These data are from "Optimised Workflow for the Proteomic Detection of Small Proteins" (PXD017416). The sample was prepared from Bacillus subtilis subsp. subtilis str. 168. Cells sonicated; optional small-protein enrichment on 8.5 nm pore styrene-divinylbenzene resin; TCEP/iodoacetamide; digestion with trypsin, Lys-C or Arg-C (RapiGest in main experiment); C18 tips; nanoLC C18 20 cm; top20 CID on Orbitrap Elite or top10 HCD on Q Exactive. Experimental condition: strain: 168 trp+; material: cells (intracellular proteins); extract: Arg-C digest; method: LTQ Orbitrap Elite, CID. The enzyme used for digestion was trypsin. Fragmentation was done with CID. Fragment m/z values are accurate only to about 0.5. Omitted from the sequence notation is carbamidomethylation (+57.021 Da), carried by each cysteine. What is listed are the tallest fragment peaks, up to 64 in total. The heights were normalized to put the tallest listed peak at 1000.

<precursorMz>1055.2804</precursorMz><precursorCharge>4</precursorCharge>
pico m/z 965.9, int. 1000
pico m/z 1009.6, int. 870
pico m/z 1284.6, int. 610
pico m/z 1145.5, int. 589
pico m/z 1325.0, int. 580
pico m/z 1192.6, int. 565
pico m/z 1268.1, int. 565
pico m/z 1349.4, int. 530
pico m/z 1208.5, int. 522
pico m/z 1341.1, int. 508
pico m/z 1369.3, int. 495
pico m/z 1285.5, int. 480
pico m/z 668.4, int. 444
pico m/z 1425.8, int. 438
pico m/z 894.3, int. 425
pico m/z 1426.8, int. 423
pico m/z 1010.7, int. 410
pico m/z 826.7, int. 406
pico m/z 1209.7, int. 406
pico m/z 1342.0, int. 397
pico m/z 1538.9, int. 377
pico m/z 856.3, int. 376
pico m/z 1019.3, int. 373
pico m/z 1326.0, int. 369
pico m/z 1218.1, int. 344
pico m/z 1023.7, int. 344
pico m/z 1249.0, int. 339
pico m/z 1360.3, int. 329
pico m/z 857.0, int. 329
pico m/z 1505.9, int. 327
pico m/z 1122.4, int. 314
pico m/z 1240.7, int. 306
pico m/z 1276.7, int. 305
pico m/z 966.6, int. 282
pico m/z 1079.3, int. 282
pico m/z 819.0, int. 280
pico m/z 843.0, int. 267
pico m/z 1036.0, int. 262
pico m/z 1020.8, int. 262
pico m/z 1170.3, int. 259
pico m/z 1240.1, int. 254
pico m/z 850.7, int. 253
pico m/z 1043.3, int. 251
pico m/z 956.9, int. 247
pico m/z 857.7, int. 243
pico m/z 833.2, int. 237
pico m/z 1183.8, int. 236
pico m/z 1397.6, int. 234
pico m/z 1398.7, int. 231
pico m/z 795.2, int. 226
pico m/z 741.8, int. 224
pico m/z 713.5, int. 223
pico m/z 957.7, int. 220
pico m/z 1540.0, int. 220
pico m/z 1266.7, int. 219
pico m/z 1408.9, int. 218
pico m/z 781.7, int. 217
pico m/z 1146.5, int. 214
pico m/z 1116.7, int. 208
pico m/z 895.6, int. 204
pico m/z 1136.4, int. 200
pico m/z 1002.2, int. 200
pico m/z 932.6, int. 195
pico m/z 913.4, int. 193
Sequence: KNQLINEFKTHESDTGSPEVQIAILTDSINNLNEHLR
Reliability: high
Theoretical neutral mass: 4217.1353 Da
Mass error: -10.1 ppm
Backbone bonds with an ion: 12 of 36
Neutral mass: 4217.092 Da
Identified fragments: b26^3+ or b17^2+ (965.9) | y8 (1009.6) | b23^2+ (1284.6) | y20^2+ (1145.5) | b21^2+ (1192.6) | y23^2+ (1268.1) | b24^2+ (1341.1) | y5 (668.4) | y12 (1425.8) | y12 13C (1426.8) | y8 13C (1010.7) | y10 (1209.7) | y13 (1538.9) | b22^2+ (1249.0) | b14^2+ (843.0) | y31^3+ (1170.3) | b22^3+ (833.2) | b25^2+ (1397.6) | b21^3+ (795.2) | y13 13C (1540.0) | y7 (895.6) | y20-H2O^2+ (1136.4)